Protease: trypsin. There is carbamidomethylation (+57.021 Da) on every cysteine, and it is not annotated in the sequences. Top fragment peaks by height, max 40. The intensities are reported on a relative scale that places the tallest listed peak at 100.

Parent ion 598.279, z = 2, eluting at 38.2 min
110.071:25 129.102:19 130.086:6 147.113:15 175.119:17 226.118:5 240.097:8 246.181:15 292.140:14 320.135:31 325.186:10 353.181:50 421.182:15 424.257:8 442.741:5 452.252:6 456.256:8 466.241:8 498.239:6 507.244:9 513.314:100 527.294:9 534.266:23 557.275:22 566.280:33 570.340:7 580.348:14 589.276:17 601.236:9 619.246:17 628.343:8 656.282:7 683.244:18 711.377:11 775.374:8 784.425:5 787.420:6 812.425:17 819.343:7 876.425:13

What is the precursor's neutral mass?
That works out to 1194.543 Da: (m/z − 1.00728) × 2.

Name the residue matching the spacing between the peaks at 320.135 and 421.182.
Observed 101.047, residue mass 101.048, matched to threonine (T).

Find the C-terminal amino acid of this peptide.
R = arginine.

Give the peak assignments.
175.119 = y_1, 513.314 = y_4, 628.343 = y_5, 775.374 = y_6, 876.425 = y_7, 507.244 = y_8^2, 320.135 = b_3, 421.182 = b_4, 683.244 = b_6, 711.377 = y_6-CH4SO, 812.425 = y_7-CH4SO, 498.239 = y_8-H2O^2, 619.246 = b_6-CH4SO, 292.140 = a_3, 566.280 = precursor-CH4SO^2, 589.276 = precursor-H2O^2, 226.118 = int(PQ), 110.071 = immonium H

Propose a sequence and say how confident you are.
* (pyro)-QAHTM(ox)DPQLR	0.99